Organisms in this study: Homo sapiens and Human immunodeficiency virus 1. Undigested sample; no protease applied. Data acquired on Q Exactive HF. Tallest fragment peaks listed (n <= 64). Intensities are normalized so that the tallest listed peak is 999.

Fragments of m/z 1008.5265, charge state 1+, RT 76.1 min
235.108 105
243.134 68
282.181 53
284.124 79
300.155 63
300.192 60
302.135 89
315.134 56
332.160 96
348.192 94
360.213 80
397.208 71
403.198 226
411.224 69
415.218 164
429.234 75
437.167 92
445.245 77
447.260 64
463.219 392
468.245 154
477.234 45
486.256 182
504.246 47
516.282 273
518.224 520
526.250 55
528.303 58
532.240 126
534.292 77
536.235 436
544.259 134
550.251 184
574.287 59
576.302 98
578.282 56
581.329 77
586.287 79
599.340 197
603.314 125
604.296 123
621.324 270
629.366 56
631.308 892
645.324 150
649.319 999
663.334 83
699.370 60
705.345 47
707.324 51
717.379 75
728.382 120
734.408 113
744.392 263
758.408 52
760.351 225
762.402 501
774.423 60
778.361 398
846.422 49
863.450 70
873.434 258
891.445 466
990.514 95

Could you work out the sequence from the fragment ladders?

The precursor at m/z 1008.5265 with charge 1+ has a neutral mass of 1007.519 Da.

b series, N-terminal end first, starting from the mass of a proton (1.007):
b2 235.108: +234.101 = a gap that fits A + Y, or F + S, or H + P (order open)
b3 348.192: +113.084 = L/I
b4 463.219: +115.027 = D
b5 550.251: +87.032 = S
b6 649.319: +99.068 = V
b7 762.402: +113.083 = L/I
b8 891.445: +129.043 = E
Subtracting water and the last b ion from MH+: 99.07 = V

So far the sequence reads [gap 234.101]LDSVLEV, with masses in place of the unread parts. I and L are not distinguished.

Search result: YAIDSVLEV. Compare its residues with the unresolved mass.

The gap of 234.101 is YA, calculated 234.100.
Peptide mass: 1007.518 Da (calculated).

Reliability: 0.99
Peak labels: 235.108 b2; 243.134 internal LE; 282.181 internal SVL-H2O; 284.124 internal DSV-H2O; 300.155 internal AID; 300.192 internal SVL; 302.135 internal DSV; 348.192 b3; 360.213 y3; 415.218 internal IDSV; 429.234 internal SVLE; 463.219 b4; 528.303 y5-H2O; 532.240 b5-H2O; 550.251 b5; 621.324 a6; 631.308 b6-H2O; 649.319 b6; 734.408 a7; 744.392 b7-H2O; 762.402 b7; 774.423 y7; 863.450 a8; 873.434 b8-H2O; 891.445 b8; 990.514 parent-H2O